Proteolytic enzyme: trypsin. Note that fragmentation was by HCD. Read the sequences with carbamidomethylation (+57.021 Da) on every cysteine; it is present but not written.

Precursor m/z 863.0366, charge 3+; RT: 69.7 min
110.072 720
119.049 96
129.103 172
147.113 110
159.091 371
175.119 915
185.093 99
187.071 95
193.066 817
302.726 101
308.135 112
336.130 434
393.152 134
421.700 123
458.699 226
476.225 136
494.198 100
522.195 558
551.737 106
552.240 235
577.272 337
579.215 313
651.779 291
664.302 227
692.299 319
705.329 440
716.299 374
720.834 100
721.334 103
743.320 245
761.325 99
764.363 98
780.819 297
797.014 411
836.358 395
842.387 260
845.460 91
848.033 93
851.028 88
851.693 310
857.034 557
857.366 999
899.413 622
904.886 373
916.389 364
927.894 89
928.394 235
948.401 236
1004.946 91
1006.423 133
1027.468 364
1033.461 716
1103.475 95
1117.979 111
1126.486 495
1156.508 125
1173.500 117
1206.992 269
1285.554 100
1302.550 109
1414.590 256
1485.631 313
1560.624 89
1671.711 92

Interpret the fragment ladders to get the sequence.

Since the precursor at m/z 863.0366 has charge 3+, its neutral mass is 2586.088 Da.

Take water plus a proton (19.018) as the start and read the y series from the C-terminus:
y1 175.119: +156.101 = R
y3 476.225: +301.106 = perhaps D + W (order unknown)
y4 577.272: +101.047 = T
y5 705.329: +128.057 = Q
y6 842.387: +137.058 = H
y7 899.413: +57.026 = G
y8 1027.468: +128.055 = Q
y9 1156.508: +129.040 = E
y10 1285.554: +129.046 = E
y11 1414.590: +129.036 = E
y12 1485.631: +71.041 = A
y13 1671.711: +186.080 = W
From the final y ion to the whole peptide (MH+): 915.38 = an unassigned stretch

The b ions, taken from the N-terminus, build up from a proton (1.007):
b 336.130: +335.123 = an unassigned stretch
b 393.152: +57.022 = G
b 522.195: +129.043 = E
b 579.215: +57.020 = G
b 692.299: +113.084 = L/I
b 916.389: +224.090 = perhaps H + S (order unknown)
b 1173.500: +257.111 = perhaps A + W, or E + Q (order unknown)
b 1302.550: +129.050 = E
b 1560.624: +258.074 = maybe E + E

The steps fix [gap 335.123]GEGL[gap 224.090]WAEEEQGHQT[gap 301.106]R, where a mass stands for residues that they leave open. L is written for L/I.

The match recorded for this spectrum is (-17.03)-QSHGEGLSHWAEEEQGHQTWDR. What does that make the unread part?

335.123: (-17.03)-QSH, 335.123 by calculation
224.090: SH, 224.091 by calculation
301.106: WD, 301.106 by calculation
Peptide mass: 2586.091 Da (calculated).

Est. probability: 0.99
Fragment matches: prec-NH3^3+ 857.366 | y1 175.119 | H immonium 110.072 | y17^2+ 1033.461 | y7 899.413 | b5 522.195 | prec-H2O^3+ 857.034 | y19^2+ 1126.486 | y5 705.329 | b3 336.130 | y20^3+ 797.014 | y13^2+ 836.358 | b13^2+ 716.299 | y14^2+ 904.886 | W immonium 159.091 | b9 916.389 | y8 1027.468 | y4 577.272 | b7 692.299 | y12 1485.631 | b6 579.215 | b14^2+ 780.819 | b12^2+ 651.779 | b21^2+ 1206.992 | y6 842.387 | y11 1414.590 | y12^2+ 743.320 | y15^2+ 948.401 | a7 664.302 | b9^2+ 458.699 | y3 476.225 | b4 393.152 | y9 1156.508 | y6^2+ 421.700 | b11 1173.500 | a3 308.135 | y19-NH3^2+ 1117.979 | b12 1302.550 | b10^2+ 551.737 | a5 494.198 | y10 1285.554 | b8-H2O 761.325 | int(GE) 187.071 | y13 1671.711 | y16^2+ 1004.946 | b14 1560.624